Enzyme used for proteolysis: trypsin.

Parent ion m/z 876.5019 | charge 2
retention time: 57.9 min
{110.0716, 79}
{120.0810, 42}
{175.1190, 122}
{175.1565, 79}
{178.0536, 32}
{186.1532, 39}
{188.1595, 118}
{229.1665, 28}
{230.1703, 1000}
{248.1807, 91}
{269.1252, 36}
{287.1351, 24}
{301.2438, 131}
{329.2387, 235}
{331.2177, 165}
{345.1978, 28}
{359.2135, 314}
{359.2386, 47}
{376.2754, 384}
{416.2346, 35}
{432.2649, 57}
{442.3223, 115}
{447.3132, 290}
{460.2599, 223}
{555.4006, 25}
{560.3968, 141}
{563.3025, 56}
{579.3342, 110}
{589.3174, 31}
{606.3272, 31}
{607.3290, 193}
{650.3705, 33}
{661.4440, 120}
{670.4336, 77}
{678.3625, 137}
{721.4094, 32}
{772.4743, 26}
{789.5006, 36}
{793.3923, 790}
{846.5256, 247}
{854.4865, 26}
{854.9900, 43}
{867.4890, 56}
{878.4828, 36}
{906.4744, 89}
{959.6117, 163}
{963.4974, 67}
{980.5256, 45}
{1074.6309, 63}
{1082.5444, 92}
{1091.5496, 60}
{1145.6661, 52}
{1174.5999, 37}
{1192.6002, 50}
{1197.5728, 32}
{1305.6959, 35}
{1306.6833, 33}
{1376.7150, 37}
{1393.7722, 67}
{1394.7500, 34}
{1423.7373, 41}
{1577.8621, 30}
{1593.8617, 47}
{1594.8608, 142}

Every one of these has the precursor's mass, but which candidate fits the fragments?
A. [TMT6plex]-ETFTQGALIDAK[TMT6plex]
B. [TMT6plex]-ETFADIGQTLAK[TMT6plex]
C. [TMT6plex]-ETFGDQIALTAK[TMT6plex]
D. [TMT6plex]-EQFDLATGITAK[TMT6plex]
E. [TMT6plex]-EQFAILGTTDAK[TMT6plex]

B = [TMT6plex]-ETFADIGQTLAK[TMT6plex]. b and y ions matched: 9 for A, 21 for B, 11 for C, 8 for D and 6 for E.

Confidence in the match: 99%
Peak labels:
m/z 120.0810: immonium F
m/z 230.1703: cleaved tag
m/z 269.1252: internal GQT-H2O
m/z 287.1351: internal GQT
m/z 331.2177: a1
m/z 359.2135: b1
m/z 376.2754: y1
m/z 432.2649: a2
m/z 447.3132: y2
m/z 460.2599: b2
m/z 560.3968: y3
m/z 579.3342: a3
m/z 589.3174: b3-H2O
m/z 607.3290: b3
m/z 650.3705: a4
m/z 661.4440: y4
m/z 678.3625: b4
m/z 772.4743: y5-NH3
m/z 789.5006: y5
m/z 793.3923: b5
m/z 846.5256: y6
m/z 867.4890: precursor-H2O^2
m/z 878.4828: a6
m/z 906.4744: b6
m/z 959.6117: y7
m/z 963.4974: b7
m/z 1074.6309: y8
m/z 1091.5496: b8
m/z 1145.6661: y9
m/z 1174.5999: b9-H2O
m/z 1192.6002: b9
m/z 1305.6959: b10
m/z 1376.7150: b11
m/z 1393.7722: y11